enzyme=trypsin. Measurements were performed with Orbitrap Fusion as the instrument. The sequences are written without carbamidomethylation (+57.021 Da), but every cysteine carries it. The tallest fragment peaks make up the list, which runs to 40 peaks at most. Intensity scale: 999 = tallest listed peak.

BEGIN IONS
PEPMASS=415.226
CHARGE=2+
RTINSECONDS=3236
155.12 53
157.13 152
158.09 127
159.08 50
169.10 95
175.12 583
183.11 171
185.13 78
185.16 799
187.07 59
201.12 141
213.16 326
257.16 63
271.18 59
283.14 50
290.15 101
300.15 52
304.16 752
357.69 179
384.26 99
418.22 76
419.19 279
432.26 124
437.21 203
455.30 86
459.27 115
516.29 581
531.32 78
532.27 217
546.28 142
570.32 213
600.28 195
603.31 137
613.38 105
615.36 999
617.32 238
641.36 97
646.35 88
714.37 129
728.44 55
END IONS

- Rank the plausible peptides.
  - LSPDELR: 95%

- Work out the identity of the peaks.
  175.12: y1
532.27: y4
183.11: b2-H2O
201.12: b2
158.09: y1-NH3
271.18: y2-NH3
Probably mixed in: VIVGGGLGR, charge 2, m/z 414.26; its peaks: b2 213.16, y5 459.27, y6 516.29, y7 615.36, y8 728.44